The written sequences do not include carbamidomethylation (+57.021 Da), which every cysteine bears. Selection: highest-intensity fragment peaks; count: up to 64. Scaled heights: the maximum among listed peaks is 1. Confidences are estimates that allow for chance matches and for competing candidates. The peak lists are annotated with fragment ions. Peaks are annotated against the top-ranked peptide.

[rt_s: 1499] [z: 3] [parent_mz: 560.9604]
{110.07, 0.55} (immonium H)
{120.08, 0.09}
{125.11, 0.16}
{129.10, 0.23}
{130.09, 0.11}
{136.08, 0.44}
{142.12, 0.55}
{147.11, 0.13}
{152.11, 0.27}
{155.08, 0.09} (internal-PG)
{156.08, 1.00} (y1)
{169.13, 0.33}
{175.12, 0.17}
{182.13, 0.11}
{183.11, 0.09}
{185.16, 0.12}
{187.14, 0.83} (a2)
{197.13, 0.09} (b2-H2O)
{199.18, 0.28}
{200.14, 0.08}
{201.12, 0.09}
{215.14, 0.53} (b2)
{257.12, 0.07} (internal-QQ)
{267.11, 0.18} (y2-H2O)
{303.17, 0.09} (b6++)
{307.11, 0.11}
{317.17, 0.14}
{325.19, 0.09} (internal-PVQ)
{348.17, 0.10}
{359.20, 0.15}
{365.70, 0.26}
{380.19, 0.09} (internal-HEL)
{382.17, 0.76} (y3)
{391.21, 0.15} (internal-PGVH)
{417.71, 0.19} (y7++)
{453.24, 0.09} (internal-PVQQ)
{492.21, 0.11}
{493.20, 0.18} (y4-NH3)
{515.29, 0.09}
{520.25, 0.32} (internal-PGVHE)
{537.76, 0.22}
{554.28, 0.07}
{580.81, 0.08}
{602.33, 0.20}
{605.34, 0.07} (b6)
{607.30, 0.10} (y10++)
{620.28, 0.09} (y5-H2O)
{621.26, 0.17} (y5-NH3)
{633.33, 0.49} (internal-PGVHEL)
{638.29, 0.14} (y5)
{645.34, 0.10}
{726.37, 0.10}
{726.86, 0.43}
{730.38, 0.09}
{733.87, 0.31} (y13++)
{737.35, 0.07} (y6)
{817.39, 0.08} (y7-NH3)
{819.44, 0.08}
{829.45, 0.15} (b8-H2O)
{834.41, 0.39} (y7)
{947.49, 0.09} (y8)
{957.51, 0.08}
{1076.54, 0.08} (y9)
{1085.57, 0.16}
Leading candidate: LTPGVHELPVQQPEH (high, 99%)
Theoretical neutral mass: 1679.8631 Da | Share of listed intensity explained: 57% | Bond coverage: 9 of 14 | Source protein: Protein delta homolog 1 (DLK1, P80370) | Organism: Homo sapiens | Order not shown by the fragments: L1-T2, P3-V5, P13-E14

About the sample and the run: Biological source: Homo sapiens. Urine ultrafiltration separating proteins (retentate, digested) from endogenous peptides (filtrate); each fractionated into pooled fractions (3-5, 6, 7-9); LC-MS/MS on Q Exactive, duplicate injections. Experimental condition: material: urine; clinical group: healthy; extract: protein fraction (ultrafiltration retentate, digested); fraction: fraction 6; method: LC-MS/MS, Q Exactive. Peptides were fragmented with HCD.